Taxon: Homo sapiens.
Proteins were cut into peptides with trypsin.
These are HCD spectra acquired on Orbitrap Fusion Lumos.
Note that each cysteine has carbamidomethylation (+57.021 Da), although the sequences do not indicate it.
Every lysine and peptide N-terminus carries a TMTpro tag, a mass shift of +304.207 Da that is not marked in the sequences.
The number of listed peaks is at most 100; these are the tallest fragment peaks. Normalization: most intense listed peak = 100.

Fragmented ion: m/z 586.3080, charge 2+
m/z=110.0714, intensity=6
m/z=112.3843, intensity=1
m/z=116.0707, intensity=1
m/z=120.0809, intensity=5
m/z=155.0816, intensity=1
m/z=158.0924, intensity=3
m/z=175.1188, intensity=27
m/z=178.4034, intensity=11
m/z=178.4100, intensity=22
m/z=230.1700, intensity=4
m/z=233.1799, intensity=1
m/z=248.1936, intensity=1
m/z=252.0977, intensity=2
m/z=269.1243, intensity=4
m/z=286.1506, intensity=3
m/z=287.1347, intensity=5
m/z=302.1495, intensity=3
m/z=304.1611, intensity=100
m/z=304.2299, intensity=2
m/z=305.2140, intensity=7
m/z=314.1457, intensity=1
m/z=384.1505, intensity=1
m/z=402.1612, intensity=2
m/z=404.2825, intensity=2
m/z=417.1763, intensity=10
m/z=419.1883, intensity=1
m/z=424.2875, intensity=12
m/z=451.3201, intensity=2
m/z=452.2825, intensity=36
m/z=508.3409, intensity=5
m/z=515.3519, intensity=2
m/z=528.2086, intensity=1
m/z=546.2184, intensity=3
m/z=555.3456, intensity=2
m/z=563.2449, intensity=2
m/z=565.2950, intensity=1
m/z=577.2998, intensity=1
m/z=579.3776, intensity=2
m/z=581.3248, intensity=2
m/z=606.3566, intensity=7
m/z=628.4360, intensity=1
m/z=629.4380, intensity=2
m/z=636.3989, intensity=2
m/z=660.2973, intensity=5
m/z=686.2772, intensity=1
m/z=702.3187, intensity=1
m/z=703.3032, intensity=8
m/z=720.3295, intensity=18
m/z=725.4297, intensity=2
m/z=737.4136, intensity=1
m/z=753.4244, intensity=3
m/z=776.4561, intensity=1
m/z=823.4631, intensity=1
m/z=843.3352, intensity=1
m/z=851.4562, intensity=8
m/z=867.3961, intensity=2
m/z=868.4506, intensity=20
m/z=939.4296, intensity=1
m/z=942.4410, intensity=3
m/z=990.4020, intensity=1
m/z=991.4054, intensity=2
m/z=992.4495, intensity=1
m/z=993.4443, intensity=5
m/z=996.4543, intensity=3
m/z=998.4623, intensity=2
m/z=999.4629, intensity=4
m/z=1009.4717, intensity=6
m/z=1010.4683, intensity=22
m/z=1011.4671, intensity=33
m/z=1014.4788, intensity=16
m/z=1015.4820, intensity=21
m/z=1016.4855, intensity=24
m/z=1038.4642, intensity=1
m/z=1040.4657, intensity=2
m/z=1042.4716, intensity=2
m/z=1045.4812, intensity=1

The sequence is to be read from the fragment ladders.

The precursor appears at m/z 586.3080 with charge 2+; its neutral mass is 1170.601 Da.

From the C-terminus, the y series, with water plus one proton (19.018) as its origin:
y1 175.1188: +156.1010 = R
y2 304.1611: +129.0423 = E
y3 419.1883: +115.0272 = D
y ion 720.3295: +301.1412 = residues not identified by this step
Delta (MH+ - last y): 451.28 = F with the terminal +304.21

The b ladder begins at 1.007 (a proton) and is read from the N-terminus:
b1 452.2825: +451.2752 = F with the terminal +304.21
b3 606.3566: +154.0741 = a gap that could be G + P
b4 753.4244: +147.0678 = F
b5 868.4506: +115.0262 = D
Gap between the last b ion and the whole peptide (MH+, less water): 285.15 = a gap that could be E + R, or V + W

Combined: F{154.0741}FDER. These steps give only the mass of each gap.

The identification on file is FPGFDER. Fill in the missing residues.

Gap 154.0741 -> PG (154.074)
Whole peptide: calculated 1170.599 Da, measured 1170.601.

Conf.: 0.98
Fragment annotation: imm. F = 120.08, PG internal = 155.08, y1-NH3 = 158.09, y1 = 175.12, y2-H2O = 286.15, y2-NH3 = 287.13, PGF internal = 302.15, y2 = 304.16, cleaved tag = 305.21, y3-NH3 = 402.16, PGFD internal = 417.18, y3 = 419.19, a1 = 424.29, b1 = 452.28, PGFDE internal = 546.22, precursor-H2O++ = 577.30, b3 = 606.36, y6-H2O = 702.32, y6-NH3 = 703.30, y6 = 720.33, a4 = 725.43, b4 = 753.42, b5 = 868.45